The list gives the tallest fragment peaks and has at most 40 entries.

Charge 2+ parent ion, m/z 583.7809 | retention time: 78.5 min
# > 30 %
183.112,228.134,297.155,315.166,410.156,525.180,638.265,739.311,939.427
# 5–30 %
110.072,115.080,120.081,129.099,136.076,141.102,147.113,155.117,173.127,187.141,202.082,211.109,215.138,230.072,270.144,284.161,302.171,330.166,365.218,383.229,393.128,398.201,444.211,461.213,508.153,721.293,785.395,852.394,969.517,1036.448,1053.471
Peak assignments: 147.11 [y1], 410.16 [y3], 525.18 [y4], 638.27 [y5], 739.31 [y6], 852.39 [y7], 939.43 [y8], 1053.47 [y9], 228.13 [b2], 315.17 [b3], 393.13 [y3-NH3], 508.15 [y4-NH3], 461.21 [y8-H2O++], 1036.45 [y9-NH3], 211.11 [b2-NH3], 297.16 [b3-H2O], 202.08 [NS internal], 215.14 [IT internal], 284.16 [SIT-H2O internal], 302.17 [SIT internal], 330.17 [TLD internal], 444.21 [TLDN internal]
Possible identities: {"INSITLDNC[Methylthio]K": "very likely", "INSITIDNC[Methylthio]K": "long shot"}
Modifications: methylthio (MMTS) blocking on C9
Theoretical neutral mass: 1165.5471 Da
Mass error: +0.1 ppm
Share of listed intensity explained: 73%
Backbone bonds with an ion: 8 of 9
Measured neutral mass: 1165.547 Da
Stretches of unproven order: N8-C9

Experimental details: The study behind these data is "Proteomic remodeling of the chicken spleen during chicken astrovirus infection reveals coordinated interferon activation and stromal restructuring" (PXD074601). The sample was sourced from Gallus gallus. Conditions of this sample: strain: specific-pathogen-free White Leghorn; material: spleen; time: 4 days post-infection. Protein digestion was performed with trypsin. The instrument in this experiment was Q Exactive.